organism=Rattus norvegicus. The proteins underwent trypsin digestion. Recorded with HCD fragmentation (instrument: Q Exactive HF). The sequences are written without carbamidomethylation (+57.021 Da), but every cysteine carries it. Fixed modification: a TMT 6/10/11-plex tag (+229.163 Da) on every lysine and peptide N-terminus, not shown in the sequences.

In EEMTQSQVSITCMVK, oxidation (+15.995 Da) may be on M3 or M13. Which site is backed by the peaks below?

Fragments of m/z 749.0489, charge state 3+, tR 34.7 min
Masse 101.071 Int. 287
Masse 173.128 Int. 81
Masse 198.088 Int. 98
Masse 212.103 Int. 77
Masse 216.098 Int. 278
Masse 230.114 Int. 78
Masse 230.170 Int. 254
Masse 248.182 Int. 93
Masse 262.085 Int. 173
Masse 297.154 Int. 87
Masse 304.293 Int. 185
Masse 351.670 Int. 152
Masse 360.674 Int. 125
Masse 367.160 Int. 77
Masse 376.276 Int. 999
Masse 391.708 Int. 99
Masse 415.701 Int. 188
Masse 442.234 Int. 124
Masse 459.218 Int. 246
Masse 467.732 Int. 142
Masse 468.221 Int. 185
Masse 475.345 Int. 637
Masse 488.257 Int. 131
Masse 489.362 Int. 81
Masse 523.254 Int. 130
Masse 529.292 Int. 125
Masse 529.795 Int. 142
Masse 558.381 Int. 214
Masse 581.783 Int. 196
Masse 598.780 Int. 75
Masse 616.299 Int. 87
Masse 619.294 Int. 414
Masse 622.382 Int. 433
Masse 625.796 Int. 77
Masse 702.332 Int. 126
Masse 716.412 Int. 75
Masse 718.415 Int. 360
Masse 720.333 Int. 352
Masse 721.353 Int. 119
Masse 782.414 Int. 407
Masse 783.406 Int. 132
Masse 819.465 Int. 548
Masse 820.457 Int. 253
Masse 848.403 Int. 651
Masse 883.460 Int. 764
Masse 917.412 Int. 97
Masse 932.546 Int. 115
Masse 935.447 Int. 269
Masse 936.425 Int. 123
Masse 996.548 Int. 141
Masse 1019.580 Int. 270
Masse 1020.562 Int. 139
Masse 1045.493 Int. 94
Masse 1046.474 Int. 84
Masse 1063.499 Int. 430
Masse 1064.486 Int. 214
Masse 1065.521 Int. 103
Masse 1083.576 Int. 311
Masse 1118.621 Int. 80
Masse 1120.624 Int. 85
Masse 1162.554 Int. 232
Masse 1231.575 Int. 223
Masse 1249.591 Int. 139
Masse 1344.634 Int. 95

EEMTQSQVSITCM[+15.9949]VK, with M13 as the site. Supporting ion data: y3 at 622.382, b5 at 848.403 and y5 at 883.460. Fit: M13, not M3.

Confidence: 99%
Fragment matches:
mz,ion
101.071,Imm-Q
198.088,QS-H2O internal
212.103,TQ-H2O internal
216.098,QS internal
230.114,TQ internal
230.170,tag ion
262.085,TC internal
376.276,y1
391.708,y4²⁺
442.234,y5²⁺
475.345,y2
488.257,b2
558.381,y3-CH4SO
619.294,b3
622.382,y3
702.332,b4-H2O
718.415,y4-CH4SO
720.333,b4
782.414,y4
819.465,y5-CH4SO
848.403,b5
883.460,y5
917.412,b6-H2O
932.546,y6-CH4SO
935.447,b6
996.548,y6
1019.580,y7-CH4SO
1045.493,b7-H2O
1046.474,b7-NH3
1063.499,b7
1083.576,y7
1162.554,b8
1231.575,b9-H2O
1249.591,b9